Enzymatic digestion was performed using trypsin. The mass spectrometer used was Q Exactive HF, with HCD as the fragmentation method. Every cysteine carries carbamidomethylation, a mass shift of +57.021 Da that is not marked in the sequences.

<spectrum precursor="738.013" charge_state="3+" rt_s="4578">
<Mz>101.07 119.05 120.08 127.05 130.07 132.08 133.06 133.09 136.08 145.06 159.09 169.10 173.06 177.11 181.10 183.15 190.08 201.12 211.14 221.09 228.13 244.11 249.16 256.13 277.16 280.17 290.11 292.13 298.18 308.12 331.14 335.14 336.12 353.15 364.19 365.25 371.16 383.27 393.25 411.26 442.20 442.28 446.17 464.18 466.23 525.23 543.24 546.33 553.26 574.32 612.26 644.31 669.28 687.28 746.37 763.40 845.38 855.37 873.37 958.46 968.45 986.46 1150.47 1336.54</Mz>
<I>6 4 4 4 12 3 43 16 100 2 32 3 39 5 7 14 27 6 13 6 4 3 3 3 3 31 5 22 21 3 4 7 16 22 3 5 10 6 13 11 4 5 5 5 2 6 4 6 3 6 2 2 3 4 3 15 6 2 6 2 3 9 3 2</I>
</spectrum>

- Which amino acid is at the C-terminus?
  N, that is, asparagine.

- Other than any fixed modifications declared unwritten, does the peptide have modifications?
  None to report.

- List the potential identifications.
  {"GDYQPASDATSGWLPLSLYGN": "99%"}

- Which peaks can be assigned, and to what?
  101.07 → imm Q
133.06 → y1
136.08 → imm Y
145.06 → a2
159.09 → imm W
169.10 → internal PA
173.06 → b2
183.15 → internal LP-CO
190.08 → y2
201.12 → internal LS
211.14 → internal LP
221.09 → internal YG
249.16 → internal LY-CO
256.13 → internal PAS
277.16 → internal LY
280.17 → internal PLS-H2O
292.13 → internal YQ
298.18 → internal PLS
308.12 → a3
331.14 → internal SGW
335.14 → y3-H2O
336.12 → b3
353.15 → y3
364.19 → internal SLY
371.16 → internal PASD
411.26 → internal LPLS
442.20 → internal PASDA
446.17 → b4-H2O
464.18 → b4
466.23 → y4
543.24 → internal PASDAT
553.26 → y5
574.32 → internal PLSLY
746.37 → y7-NH3
763.40 → y7
1150.47 → b12
1336.54 → b13